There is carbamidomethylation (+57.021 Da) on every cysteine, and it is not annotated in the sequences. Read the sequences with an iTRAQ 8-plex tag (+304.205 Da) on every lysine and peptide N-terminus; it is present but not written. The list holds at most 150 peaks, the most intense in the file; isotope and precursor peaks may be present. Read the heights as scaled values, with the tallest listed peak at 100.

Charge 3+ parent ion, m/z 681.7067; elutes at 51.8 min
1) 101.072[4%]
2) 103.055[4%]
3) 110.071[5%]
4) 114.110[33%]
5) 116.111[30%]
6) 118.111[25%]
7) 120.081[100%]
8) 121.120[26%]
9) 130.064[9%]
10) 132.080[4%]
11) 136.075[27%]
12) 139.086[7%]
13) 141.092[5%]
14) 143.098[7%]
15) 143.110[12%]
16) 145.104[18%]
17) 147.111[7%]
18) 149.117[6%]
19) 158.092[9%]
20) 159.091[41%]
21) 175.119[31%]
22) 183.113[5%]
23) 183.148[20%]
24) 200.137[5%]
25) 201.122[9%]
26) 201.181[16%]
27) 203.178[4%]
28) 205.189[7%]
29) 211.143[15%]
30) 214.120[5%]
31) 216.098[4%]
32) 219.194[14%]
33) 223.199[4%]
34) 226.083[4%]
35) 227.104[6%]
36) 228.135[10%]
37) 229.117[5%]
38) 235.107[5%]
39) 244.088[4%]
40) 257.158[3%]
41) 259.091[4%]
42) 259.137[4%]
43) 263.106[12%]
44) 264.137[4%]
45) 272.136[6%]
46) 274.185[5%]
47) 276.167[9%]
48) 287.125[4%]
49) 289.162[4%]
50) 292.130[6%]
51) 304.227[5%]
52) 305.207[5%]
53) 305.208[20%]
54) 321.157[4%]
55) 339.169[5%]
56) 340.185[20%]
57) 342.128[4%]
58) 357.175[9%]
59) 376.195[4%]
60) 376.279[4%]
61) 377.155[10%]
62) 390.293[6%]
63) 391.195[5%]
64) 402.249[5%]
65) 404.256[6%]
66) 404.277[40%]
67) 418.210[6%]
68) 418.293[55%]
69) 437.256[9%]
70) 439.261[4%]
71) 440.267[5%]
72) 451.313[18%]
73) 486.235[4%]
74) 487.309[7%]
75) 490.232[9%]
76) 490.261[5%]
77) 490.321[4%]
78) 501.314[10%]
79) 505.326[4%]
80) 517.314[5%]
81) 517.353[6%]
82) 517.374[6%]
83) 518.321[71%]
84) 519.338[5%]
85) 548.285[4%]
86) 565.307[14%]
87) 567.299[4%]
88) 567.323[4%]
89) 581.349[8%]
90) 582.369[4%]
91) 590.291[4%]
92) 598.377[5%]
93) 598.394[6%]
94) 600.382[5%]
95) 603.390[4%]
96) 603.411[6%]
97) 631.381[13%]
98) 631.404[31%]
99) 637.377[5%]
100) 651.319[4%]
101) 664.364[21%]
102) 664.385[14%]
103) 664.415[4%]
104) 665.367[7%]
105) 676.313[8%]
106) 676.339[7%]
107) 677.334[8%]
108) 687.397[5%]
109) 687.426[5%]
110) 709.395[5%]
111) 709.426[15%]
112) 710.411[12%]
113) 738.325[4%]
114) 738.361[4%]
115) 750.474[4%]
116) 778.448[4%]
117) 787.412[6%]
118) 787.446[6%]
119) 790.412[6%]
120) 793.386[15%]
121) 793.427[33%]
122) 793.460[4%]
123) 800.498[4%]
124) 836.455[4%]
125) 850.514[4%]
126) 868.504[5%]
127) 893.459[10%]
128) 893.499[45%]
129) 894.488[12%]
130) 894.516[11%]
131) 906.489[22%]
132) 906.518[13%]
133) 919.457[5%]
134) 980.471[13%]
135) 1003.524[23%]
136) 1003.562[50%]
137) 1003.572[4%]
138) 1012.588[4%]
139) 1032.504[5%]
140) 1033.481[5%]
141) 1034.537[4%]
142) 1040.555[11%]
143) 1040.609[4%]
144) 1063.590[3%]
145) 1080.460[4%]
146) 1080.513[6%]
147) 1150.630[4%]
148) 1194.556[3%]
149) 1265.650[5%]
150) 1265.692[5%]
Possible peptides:
#1 VNLFDFPLEVQYVR	0.99
Mods: only the fixed ones
Elemental formula: C90[13C]7H147N22[15N]O25
Monoisotopic mass: 2042.1144 Da
Error: -7.9 ppm
Share of listed intensity explained: 37%
Backbone bonds with an ion: 13 of 13
From protein: Milk fat globule EGF and factor V/VIII domain containing (MFGE8, A0ABI7YUF9)
Protein's organism: Felis catus
Residues whose order the peaks leave open: none
Annotation: 518.32 is b2, 1003.56 is y8, 893.50 is b5, 404.28 is b1, 793.43 is y6, 114.11 is reporter, 631.40 is b3, 175.12 is y1, 116.11 is reporter, 136.08 is immonium Y, 121.12 is reporter, 118.11 is reporter, 340.19 is int. PLE, 664.39 is y5, 565.31 is y4, 906.52 is y7, 1040.56 is b6, 158.09 is y1-NH3, 437.26 is y3, 357.18 is int. EVQ, 603.41 is a3, 490.26 is int. VQYV, 391.20 is int. VQY, 274.19 is y2, 1265.65 is y10, 490.32 is a2, 1150.63 is y9, 548.29 is y4-NH3, 567.30 is y9-NH3++, 376.28 is a1, 101.07 is immonium Q, 257.16 is y2-NH3

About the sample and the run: Species: Felis catus. Conditions of this sample: time: 7 days post-infection. Digested with trypsin. Instrument | TripleTOF 5600.